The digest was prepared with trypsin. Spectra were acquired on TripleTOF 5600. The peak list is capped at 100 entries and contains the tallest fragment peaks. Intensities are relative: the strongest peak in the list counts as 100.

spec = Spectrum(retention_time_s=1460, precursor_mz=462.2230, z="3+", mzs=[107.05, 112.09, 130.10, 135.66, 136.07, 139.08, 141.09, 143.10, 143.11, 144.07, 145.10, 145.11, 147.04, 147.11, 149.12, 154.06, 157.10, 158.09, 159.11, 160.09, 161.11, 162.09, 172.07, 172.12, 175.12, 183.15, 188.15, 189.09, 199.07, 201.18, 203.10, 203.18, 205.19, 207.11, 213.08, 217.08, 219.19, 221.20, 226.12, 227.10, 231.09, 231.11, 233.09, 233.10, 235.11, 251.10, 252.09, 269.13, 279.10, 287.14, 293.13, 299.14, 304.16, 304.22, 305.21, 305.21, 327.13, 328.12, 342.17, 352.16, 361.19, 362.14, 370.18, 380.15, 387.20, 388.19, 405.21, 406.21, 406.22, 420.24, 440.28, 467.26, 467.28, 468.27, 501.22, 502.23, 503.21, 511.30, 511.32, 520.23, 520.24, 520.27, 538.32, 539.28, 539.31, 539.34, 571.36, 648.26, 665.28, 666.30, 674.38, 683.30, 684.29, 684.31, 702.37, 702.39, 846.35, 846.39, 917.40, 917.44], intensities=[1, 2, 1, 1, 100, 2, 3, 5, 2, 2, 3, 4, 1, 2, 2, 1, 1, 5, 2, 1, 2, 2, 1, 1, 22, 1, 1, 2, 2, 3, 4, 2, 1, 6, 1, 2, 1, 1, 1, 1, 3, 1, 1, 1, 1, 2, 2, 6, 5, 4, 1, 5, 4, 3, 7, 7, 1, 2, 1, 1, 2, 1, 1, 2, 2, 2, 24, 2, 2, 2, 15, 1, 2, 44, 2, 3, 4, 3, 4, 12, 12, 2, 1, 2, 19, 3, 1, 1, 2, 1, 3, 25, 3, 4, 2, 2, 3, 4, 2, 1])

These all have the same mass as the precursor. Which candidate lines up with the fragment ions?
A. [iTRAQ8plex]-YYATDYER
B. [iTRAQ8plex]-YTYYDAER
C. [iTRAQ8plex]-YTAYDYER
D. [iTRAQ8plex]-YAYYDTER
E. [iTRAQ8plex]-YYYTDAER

Answer: D ([iTRAQ8plex]-YAYYDTER). Count the b and y ions that match: 6 for A, 4 for B, 4 for C, 10 for D and 4 for E.

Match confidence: near certain, 99%
Fragment matches: 136.07 = imm Y, 468.27 = b1, 683.30 = y5, 405.21 = y3, 175.12 = y1, 539.31 = b2, 440.28 = a1, 520.24 = y4, 305.21 = intact tag, 207.11 = int AY-CO, 299.14 = int YY-CO, 279.10 = int YD, 158.09 = y1-NH3, 511.32 = a2, 304.16 = y2, 503.21 = y4-NH3, 287.14 = y2-NH3, 502.23 = y4-H2O, 674.38 = a3, 846.35 = y6, 388.19 = y3-NH3, 199.07 = int DT-H2O, 917.40 = y7, 702.37 = b3, 665.28 = y5-H2O, 112.09 = imm R-NH3, 387.20 = y3-H2O, 217.08 = int DT, 327.13 = int YY, 235.11 = int AY